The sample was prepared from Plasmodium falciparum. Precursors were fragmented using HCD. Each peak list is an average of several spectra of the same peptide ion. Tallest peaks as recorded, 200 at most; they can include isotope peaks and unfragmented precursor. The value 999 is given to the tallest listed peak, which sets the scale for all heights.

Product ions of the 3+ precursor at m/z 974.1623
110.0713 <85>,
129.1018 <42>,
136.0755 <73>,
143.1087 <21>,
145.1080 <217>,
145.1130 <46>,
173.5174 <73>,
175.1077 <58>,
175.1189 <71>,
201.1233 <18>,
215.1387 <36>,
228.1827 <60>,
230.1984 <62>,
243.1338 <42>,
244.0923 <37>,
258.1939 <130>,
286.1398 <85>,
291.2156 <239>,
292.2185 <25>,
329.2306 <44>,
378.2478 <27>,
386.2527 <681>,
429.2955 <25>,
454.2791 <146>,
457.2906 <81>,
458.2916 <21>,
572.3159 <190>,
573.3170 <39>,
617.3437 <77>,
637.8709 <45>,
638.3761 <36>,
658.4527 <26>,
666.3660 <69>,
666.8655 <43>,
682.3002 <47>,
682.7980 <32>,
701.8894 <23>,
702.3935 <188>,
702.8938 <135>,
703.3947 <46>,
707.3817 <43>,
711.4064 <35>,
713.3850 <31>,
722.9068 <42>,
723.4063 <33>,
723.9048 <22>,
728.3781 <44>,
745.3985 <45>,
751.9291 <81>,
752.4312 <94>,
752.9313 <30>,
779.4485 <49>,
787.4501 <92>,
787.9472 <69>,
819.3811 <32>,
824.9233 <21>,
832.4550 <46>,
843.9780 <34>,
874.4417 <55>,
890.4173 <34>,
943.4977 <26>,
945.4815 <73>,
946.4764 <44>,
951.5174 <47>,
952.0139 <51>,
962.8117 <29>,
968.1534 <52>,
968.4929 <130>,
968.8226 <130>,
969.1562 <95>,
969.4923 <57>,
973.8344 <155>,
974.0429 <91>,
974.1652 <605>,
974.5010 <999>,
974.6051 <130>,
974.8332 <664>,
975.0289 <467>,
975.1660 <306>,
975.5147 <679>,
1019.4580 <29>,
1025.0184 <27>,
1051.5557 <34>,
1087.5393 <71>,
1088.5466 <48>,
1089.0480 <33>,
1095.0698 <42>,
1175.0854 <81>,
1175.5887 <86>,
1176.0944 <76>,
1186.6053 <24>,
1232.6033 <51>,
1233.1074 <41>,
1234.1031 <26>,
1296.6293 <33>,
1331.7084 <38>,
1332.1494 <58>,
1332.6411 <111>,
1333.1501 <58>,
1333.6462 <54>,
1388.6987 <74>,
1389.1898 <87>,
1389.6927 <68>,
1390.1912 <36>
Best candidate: [iTRAQ4plex]-IAQDC[Carbamidomethyl]SAETNELLNK[iTRAQ4plex]AEQYYK[iTRAQ4plex]
How sure: very strong
Molecular formula: C118[13C]9H202N31[15N]3O42S
Stretches of unproven order: T9-N10, N14-K15
Fragment matches: immonium Y (136.08), cleaved tag (145.11), internal EL-CO (215.14), a(1) (230.20), internal EL (243.13), internal QD (244.09), b(1) (258.19), y(1) (291.22), y(1)+i (292.22), b(2) (329.23), a(3) (429.30), y(2) (454.28), b(3) (457.29), internal NK[iTRAQ4plex]A (458.29), b(4) (572.32), b(4)+i (573.32), y(3) (617.34), y(8)^2 (666.37), y(8)^2+i (666.87), y(9)^2 (722.91), y(9)^2+i (723.41), y(9)^2+2i (723.90), y(4)-NH3 (728.38), y(4) (745.40), y(10)^2 (779.45), b(6) (819.38), y(11)^2 (843.98), y(5) (874.44), b(7) (890.42), y(6) (945.48), y(6)+i (946.48), y(13)^2 (951.52), y(13)^2+i (952.01), p-H2O^3 (968.15), p-NH3^3 (968.49), p-NH3^3+i (968.82), p-NH3^3+2i (969.16), p-NH3^3+3i (969.49), p^3 (974.17), p^3+i (974.50), p^3+2i (974.83), p^3+3i (975.17), b(8) (1019.46), y(15)^2 (1051.56), y(16)^2 (1095.07), y(17)^2 (1175.09), y(17)^2+i (1175.59), y(17)^2+2i (1176.09), y(18)^2 (1232.60), y(18)^2+i (1233.11), y(19)^2 (1296.63), y(8) (1331.71), y(20)^2 (1332.15), y(20)^2+i (1332.64), y(20)^2+2i (1333.15), y(20)^2+3i (1333.65)